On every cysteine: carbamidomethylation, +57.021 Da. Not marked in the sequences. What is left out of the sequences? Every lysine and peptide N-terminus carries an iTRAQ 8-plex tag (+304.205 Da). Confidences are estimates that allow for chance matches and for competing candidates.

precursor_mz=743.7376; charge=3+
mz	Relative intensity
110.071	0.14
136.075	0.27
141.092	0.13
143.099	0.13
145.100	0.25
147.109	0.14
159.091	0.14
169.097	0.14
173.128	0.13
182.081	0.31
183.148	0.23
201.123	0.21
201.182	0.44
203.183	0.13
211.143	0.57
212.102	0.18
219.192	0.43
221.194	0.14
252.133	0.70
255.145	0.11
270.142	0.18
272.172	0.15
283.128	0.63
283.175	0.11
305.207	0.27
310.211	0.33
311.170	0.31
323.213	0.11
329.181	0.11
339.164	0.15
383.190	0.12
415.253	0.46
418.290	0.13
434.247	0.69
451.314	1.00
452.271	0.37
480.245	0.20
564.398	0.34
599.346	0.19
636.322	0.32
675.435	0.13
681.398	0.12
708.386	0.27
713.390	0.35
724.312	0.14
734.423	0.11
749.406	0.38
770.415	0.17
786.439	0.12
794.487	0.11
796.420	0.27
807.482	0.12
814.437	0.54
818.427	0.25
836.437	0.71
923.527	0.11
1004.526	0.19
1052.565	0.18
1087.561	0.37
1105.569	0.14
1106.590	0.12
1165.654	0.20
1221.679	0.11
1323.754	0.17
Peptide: FFNTPPGLDEDQLK
Reliability: 0.99
Modified residues: only the fixed ones
Formula: C88[13C]14H157N23[15N]2O30
Calculated monoisotopic mass: 2228.1939 Da
Intensity explained: 26%
Taxon: Penaeus vannamei
Measured neutral mass: 2228.191 Da
Cleavage: one end was not made by the enzyme
Peak annotations: int(PPG) at 252.133, int(PGLD) at 383.190, y1 at 451.314, int(PPGLD) at 480.245, y2 at 564.398, b2 at 599.346, y3-NH3 at 675.435, y10^2 at 708.386, b3 at 713.390, a4 at 786.439, b4-H2O at 796.420, y4 at 807.482, b4 at 814.437

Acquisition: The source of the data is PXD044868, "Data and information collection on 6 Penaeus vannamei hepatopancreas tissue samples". Source species: Penaeus vannamei. Conditions of this sample: material: hepatopancreas; treatment: white spot syndrome virus infection; time: 12 h post infection. Peptides were produced with trypsin as the protease. The instrument in this experiment was Q Exactive HF.